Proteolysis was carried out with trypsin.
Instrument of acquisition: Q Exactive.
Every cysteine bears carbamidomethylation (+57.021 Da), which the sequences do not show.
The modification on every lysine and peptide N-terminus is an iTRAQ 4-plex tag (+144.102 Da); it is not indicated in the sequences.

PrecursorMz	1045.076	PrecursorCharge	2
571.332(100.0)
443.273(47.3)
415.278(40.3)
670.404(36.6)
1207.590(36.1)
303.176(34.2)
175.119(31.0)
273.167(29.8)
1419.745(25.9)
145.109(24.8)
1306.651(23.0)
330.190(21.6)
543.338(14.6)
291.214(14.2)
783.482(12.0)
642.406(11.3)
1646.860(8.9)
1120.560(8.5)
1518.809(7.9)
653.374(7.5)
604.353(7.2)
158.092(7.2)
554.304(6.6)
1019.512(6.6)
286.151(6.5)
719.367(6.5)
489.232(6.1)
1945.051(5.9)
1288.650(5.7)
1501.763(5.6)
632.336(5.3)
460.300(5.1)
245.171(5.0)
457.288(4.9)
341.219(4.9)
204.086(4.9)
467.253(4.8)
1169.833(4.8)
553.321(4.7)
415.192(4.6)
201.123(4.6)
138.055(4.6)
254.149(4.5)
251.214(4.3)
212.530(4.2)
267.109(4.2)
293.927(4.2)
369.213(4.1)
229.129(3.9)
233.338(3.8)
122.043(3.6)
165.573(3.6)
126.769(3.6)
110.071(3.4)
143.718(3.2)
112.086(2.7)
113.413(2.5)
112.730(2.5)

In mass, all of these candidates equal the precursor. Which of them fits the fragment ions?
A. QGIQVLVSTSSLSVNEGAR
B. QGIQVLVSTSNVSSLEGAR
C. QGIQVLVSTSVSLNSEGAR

B fits best.

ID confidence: secure
Fragment matches:
| m/z | ion |
|---|---|
| 175.119 | y1+ |
| 303.176 | y3+ |
| 632.336 | y6+ |
| 719.367 | y7+ |
| 1019.512 | y10+ |
| 1120.560 | y11+ |
| 1207.590 | y12+ |
| 1306.651 | y13+ |
| 1419.745 | y14+ |
| 1518.809 | y15+ |
| 1646.860 | y16+ |
| 273.167 | b1+ |
| 330.190 | b2+ |
| 443.273 | b3+ |
| 571.332 | b4+ |
| 670.404 | b5+ |
| 783.482 | b6+ |
| 158.092 | y1-NH3+ |
| 229.129 | y2-NH3+ |
| 286.151 | y3-NH3+ |
| 415.192 | y4-NH3+ |
| 1288.650 | y13-H2O+ |
| 553.321 | b4-H2O+ |
| 554.304 | b4-NH3+ |
| 653.374 | b5-NH3+ |
| 245.171 | a1+ |
| 415.278 | a3+ |
| 543.338 | a4+ |
| 642.406 | a5+ |
| 201.123 | internal SL |
| 341.219 | internal IQV |
| 112.086 | Imm-R-NH3 |
| 145.109 | intact tag |